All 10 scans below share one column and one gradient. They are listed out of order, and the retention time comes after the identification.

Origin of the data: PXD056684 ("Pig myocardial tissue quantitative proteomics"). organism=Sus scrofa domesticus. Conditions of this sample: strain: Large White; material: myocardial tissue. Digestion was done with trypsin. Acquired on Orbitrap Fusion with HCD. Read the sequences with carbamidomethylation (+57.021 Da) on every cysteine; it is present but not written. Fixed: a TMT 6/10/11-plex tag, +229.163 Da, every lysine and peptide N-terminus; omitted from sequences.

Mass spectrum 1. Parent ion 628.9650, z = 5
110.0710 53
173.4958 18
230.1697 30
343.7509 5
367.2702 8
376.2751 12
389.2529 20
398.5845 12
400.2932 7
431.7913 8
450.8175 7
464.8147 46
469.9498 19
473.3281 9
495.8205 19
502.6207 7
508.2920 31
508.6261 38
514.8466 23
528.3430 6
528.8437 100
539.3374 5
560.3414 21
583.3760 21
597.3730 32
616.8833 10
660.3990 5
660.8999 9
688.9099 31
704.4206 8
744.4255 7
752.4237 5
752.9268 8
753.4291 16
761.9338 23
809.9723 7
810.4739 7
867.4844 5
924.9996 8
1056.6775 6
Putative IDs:
1. VKLEQHVDDLEGSLEQEKK, confident
Fragment assignments: 528.8437 (b(5)++), 110.0710 (imm H), 464.8147 (b(4)++), 508.6261 (b(9)+++ isotope), 597.3730 (b(6)++), 508.2920 (b(9)+++), 688.9099 (y(8)++), 230.1697 (tag ion), 761.9338 (b(9)++), 560.3414 (y(5)++), 469.9498 (b(8)+++), 495.8205 (y(4)++), 753.4291 (y(9)++), 376.2751 (y(1)), 398.5845 (b(6)+++), 616.8833 (y(6)++), 367.2702 (y(2)++), 704.4206 (b(8)++), 431.7913 (y(3)++), 752.9268 (b(9)-H2O++), 924.9996 (y(12)++), 810.4739 (y(10)++ isotope), 809.9723 (y(10)++), 502.6207 (y(9)+++), 400.2932 (b(3)++), 744.4255 (y(9)-H2O++), 1056.6775 (b(5)), 660.3990 (y(7)++), 343.7509 (b(2)++), 867.4844 (y(11)++)
Elution time: 98.5 minutes

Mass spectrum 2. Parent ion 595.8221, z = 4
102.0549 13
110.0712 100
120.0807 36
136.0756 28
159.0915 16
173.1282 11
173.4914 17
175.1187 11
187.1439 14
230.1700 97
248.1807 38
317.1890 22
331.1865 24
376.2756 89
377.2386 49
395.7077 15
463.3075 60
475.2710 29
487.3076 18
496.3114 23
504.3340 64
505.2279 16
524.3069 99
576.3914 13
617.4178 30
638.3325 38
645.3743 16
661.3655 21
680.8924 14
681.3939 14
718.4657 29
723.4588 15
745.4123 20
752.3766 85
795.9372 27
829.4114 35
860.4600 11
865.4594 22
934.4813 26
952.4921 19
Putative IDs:
1. FFHETEAPRPTDFLSK, confident
Fragment assignments: 110.0712 (imm H), 524.3069 (b(2)), 230.1700 (tag ion), 376.2756 (y(1)), 463.3075 (y(2)), 377.2386 (b(1)), 120.0807 (imm F), 829.4114 (b(12)++), 795.9372 (y(12)++), 331.1865 (b(3)++), 496.3114 (a(2)), 661.3655 (b(3)), 745.4123 (y(11)++), 645.3743 (y(9)++), 723.4588 (y(4)), 395.7077 (b(4)++), 681.3939 (y(10)++ isotope), 680.8924 (y(10)++), 576.3914 (y(3)), 102.0549 (imm E), 860.4600 (y(13)++)
Likely also present: SASYNLSLTLQK, charge 3, m/z 595.02; its peaks: 475.2710 (b(3)), 504.3340 (y(2)), 617.4178 (y(3)), 638.3325 (b(4)), 718.4657 (y(4)), 752.3766 (b(5)), 865.4594 (b(6)), 952.4921 (b(7))
Elution time: 125.0 minutes

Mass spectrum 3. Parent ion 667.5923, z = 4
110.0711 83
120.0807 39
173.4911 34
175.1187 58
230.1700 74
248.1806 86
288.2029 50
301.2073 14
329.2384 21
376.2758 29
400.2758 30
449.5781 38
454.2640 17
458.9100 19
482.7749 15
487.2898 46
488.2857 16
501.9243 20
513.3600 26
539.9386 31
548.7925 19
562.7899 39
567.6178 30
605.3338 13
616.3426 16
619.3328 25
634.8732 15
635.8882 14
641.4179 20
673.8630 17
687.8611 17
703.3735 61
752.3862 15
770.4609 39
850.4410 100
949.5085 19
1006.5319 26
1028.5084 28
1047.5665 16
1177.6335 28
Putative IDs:
1. AVLQEHGCLHENTVFSQAELR, confident
Fragment assignments: 850.4410 (y(7)), 110.0711 (imm H), 230.1700 (tag ion), 703.3735 (y(6)), 175.1187 (y(1)), 288.2029 (y(2)), 770.4609 (b(5)), 562.7899 (b(8)++), 120.0807 (imm F), 539.9386 (b(12)+++), 400.2758 (b(2)), 513.3600 (b(3)), 619.3328 (b(9)++), 501.9243 (b(11)+++), 641.4179 (b(4)), 949.5085 (y(8)), 458.9100 (b(10)+++), 687.8611 (b(10)++), 454.2640 (b(6)++), 616.3426 (y(5)), 488.2857 (y(4)), 752.3862 (b(11)++), 482.7749 (b(7)++), 301.2073 (b(1))
Elution time: 78.4 minutes

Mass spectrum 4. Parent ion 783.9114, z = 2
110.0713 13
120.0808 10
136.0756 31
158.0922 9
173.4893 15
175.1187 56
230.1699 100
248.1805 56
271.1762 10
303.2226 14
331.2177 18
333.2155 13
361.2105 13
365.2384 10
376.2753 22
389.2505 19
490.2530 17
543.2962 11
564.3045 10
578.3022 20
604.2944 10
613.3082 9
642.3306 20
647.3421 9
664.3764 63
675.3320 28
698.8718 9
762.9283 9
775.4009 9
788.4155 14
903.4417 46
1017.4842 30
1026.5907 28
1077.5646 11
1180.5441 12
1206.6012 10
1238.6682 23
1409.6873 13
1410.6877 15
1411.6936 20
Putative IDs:
1. MENALDNYVIR, confident
Fragment assignments: 230.1699 (tag ion), 664.3764 (y(5)), 175.1187 (y(1)), 903.4417 (b(6)), 136.0756 (imm Y), 1017.4842 (b(7)), 675.3320 (b(4)), 490.2530 (b(2)), 788.4155 (b(5)), 361.2105 (b(1)), 333.2155 (a(1)), 1180.5441 (b(8)), 1077.5646 (y(9)), 1206.6012 (y(10)), 604.2944 (b(3)), 271.1762 (y(2)-NH3), 158.0922 (y(1)-NH3), 775.4009 (prec-NH3++)
Elution time: 123.4 minutes

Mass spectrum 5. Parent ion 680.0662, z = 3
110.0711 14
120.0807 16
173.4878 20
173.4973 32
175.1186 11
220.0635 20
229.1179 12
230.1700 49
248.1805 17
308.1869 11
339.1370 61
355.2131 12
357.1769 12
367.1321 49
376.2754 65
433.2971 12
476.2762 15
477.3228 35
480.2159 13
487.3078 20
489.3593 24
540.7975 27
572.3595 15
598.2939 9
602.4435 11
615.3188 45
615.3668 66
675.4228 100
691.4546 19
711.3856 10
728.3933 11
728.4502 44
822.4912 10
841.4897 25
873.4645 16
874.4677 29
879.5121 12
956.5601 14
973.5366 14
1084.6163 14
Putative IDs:
1. GSLQILDQLLLPQQSR, confident
Fragment assignments: 615.3668 (b(4)), 230.1700 (tag ion), 615.3188 (y(5)), 728.4502 (b(5)), 841.4897 (y(7)), 487.3078 (b(3)), 1084.6163 (b(8)), 956.5601 (b(7)), 357.1769 (internal LDQ), 175.1186 (y(1)), 711.3856 (y(6)-NH3), 598.2939 (y(5)-NH3)
Elution time: 246.5 minutes

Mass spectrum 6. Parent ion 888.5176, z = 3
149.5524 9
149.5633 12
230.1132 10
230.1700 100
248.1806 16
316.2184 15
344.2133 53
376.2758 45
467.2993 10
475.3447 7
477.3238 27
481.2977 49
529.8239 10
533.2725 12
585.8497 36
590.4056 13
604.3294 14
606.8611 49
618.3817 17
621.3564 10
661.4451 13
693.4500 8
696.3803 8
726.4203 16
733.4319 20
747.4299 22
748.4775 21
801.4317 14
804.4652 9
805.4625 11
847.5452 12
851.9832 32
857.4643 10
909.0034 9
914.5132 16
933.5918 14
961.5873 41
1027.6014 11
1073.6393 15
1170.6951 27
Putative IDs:
1. NPYKPPGPPSPPEVSAITK, confident
Fragment assignments: 230.1700 (tag ion), 344.2133 (b(1)), 481.2977 (b(4)++), 606.8611 (b(7)++), 376.2758 (y(1)), 961.5873 (b(4)), 585.8497 (y(9)++), 851.9832 (y(15)++), 477.3238 (y(2)), 1170.6951 (y(9)), 747.4299 (b(10)++), 748.4775 (y(5)), 618.3817 (internal PYK), 726.4203 (y(12)++), 1073.6393 (y(8)), 316.2184 (a(1)), 604.3294 (b(3)), 933.5918 (a(4)), 590.4056 (y(3)), 661.4451 (y(4)), 533.2725 (internal PPGPPS), 847.5452 (y(6)), 529.8239 (b(5)++), 909.0034 (b(13)++)
Elution time: 108.6 minutes

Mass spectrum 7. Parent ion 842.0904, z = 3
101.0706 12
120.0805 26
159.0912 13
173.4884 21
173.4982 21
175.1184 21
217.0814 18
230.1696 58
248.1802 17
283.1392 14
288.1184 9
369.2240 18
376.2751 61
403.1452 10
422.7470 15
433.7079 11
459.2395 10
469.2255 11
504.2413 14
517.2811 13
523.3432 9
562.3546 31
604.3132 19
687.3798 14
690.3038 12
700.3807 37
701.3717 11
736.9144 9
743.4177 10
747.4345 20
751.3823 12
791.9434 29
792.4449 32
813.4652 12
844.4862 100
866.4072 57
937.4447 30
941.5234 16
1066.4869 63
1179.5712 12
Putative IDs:
1. ESASFDAEISEADVPGQWK, confident
Fragment assignments: 844.4862 (y(5)), 1066.4869 (b(8)), 376.2751 (y(1)), 230.1696 (tag ion), 866.4072 (b(6)), 562.3546 (y(2)), 937.4447 (b(7)), 120.0805 (imm F), 747.4345 (y(4)), 604.3132 (b(4)), 217.0814 (internal SE), 422.7470 (y(5)++), 283.1392 (internal PGQ), 159.0912 (imm W), 517.2811 (b(3)), 751.3823 (b(5)), 101.0706 (imm Q), 1179.5712 (b(9)), 403.1452 (internal SEAD), 288.1184 (internal SEA)
Elution time: 171.8 minutes

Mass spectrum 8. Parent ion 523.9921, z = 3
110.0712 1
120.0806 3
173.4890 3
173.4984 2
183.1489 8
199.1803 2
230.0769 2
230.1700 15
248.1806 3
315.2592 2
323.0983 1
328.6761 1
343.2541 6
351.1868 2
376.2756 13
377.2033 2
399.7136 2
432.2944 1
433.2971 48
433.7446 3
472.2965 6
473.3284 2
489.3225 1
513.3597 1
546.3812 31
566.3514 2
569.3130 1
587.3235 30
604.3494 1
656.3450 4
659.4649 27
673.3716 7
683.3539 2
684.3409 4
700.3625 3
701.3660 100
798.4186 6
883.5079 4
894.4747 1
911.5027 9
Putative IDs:
1. LEDNPIILGK, confident
Fragment assignments: 701.3660 (b(4)), 433.2971 (y(2)), 546.3812 (y(3)), 587.3235 (b(3)), 659.4649 (y(4)), 230.1700 (tag ion), 376.2756 (y(1)), 911.5027 (b(6)), 673.3716 (a(4)), 343.2541 (b(1)), 798.4186 (b(5)), 472.2965 (b(2)), 684.3409 (b(4)-NH3), 883.5079 (a(6)), 315.2592 (a(1)), 230.0769 (internal DN), 683.3539 (b(4)-H2O), 569.3130 (b(3)-H2O), 894.4747 (b(6)-NH3)
Elution time: 145.4 minutes

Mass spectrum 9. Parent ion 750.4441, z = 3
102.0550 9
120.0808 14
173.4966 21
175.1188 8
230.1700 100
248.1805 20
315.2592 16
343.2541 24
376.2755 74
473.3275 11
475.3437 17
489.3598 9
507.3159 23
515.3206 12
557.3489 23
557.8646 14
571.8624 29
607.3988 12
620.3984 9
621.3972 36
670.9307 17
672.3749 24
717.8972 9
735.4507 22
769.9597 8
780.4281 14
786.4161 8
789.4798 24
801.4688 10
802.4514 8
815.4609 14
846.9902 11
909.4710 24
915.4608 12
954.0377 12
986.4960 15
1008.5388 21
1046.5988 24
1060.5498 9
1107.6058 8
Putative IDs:
1. IVDDKLVVECIMK, confident
Fragment assignments: 230.1700 (tag ion), 376.2755 (y(1)), 621.3972 (b(7)++), 571.8624 (b(6)++), 789.4798 (y(9)++), 343.2541 (b(1)), 909.4710 (y(5)), 672.3749 (b(4)), 507.3159 (y(2)), 557.3489 (b(3)), 735.4507 (b(9)++), 1008.5388 (y(6)), 670.9307 (b(8)++), 315.2592 (a(1)), 815.4609 (b(10)++), 780.4281 (y(4)), 515.3206 (b(5)++), 954.0377 (y(12)++), 846.9902 (y(10)++), 102.0550 (imm E), 620.3984 (y(3)), 1107.6058 (y(7))
Elution time: 177.8 minutes

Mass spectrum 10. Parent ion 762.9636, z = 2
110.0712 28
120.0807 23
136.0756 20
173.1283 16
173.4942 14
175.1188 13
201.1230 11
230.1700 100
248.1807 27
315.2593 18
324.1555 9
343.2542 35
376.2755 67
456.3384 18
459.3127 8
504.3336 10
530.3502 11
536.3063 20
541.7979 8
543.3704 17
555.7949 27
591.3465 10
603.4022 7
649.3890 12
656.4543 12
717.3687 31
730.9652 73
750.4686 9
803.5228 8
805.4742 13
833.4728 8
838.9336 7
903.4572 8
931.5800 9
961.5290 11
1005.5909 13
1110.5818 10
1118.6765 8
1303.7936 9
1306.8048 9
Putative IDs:
1. LISLFQAM(ox)K, confident
Fragment assignments: 230.1700 (tag ion), 730.9652 (prec-CH4SO++), 376.2755 (y(1)), 343.2542 (b(1)), 120.0807 (imm F), 456.3384 (b(2)), 315.2593 (a(1)), 543.3704 (b(3)), 805.4742 (y(5)-CH4SO), 1005.5909 (y(7)-CH4SO), 656.4543 (b(4)), 530.3502 (y(3)-CH4SO), 931.5800 (b(6)), 459.3127 (y(2)-CH4SO), 803.5228 (b(5)), 1118.6765 (y(8)-CH4SO)
Elution time: 177.6 minutes